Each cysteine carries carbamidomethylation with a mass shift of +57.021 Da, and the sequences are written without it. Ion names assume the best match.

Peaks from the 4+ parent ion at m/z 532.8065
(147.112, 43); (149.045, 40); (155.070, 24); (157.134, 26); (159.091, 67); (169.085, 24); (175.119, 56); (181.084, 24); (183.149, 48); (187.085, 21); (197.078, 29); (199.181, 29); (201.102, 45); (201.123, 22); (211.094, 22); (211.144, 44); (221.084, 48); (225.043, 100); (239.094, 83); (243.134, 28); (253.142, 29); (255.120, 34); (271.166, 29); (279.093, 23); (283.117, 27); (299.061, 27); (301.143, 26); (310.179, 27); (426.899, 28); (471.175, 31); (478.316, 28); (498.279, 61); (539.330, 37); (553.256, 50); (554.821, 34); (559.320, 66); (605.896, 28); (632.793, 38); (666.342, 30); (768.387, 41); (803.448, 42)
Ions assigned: y1 147.112; b2-NH3 211.144; y2 310.179; b9++ 498.279; y4 553.256; b10++ 554.821; y5 666.342
Candidate: KVITESTVHLIQLLENYK
Certainty: 90%
Elemental formula: C97H162N24O29; Calculated mass: 2127.1940 Da; Neutral mass: 2127.197 Da

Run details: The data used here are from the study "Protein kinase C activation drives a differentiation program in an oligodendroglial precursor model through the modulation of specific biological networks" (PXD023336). organism=Homo sapiens. The study examines how protein kinase C stimulation by phorbol ester (PMA) drives differentiation of the MO3.13 human oligodendroglial cell line, using label-free shotgun proteomics. Only untreated control runs are present in this set. Experimental condition: strain: MO3.13 oligodendroglial cell line; material: cells; treatment: untreated control; medium: DMEM high glucose with 10% FBS. Proteins were digested with trypsin. Acquisition: HCD on Q Exactive.